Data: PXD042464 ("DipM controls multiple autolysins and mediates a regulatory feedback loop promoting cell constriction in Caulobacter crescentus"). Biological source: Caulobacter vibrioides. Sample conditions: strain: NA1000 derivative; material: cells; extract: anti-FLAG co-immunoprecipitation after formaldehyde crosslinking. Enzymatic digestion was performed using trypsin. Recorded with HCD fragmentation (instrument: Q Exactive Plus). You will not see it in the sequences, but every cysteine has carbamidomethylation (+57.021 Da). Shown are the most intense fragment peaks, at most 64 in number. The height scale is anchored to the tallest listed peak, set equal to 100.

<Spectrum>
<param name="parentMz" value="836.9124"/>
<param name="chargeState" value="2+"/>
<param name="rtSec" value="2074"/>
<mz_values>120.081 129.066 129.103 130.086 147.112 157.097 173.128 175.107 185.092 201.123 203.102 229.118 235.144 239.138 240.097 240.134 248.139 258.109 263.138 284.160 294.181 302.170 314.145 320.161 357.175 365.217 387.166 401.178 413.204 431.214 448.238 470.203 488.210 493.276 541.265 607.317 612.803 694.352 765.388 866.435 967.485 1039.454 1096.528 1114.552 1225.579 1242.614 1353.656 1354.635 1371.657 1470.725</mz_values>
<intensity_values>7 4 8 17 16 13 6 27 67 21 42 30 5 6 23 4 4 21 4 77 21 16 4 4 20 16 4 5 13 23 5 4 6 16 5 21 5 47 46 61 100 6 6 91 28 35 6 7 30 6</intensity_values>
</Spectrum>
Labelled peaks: y1 +K (147.112), y2 +F (294.181), y3 +A (365.217), y4 +Q (493.276), y5 +N (607.317), y6 +S (694.352), y7 +A (765.388), y8 +T (866.435), y9 +T (967.485), y10 +F (1114.552), y11 +Q (1242.614), y12 +E (1371.657), y13 +V (1470.725), b2 +TT (203.102), b3 +V (302.170), b4 +E (431.214), y1-H2O (129.103), y1-NH3 (130.086), y11-NH3 (1225.579), y11-H2O²⁺ (612.803), y12-H2O (1353.656), y12-NH3 (1354.635), b2-H2O (185.092), b3-H2O (284.160), b4-H2O (413.204), b5-H2O (541.265), a2 (175.107), TV-CO internal (173.128), TV internal (201.123), VE internal (229.118), EQ-H2O internal (240.097), EQ internal (258.109), NQA internal (314.145), VEQ internal (357.175), ASNQ internal (401.178), imm. F (120.081)
Rank 1: TTVEQFTTASNQAFK 99%
Mods: none
Theoretical neutral mass: 1671.8104 Da
Explained intensity: 93%
Bond coverage: 13 of 14
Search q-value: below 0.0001
From protein: PHB granule-associated protein, phasin2 (CCNA_02242, A0A0H3CBK2)
Neutral mass: 1671.810 Da
Stretches of unproven order: none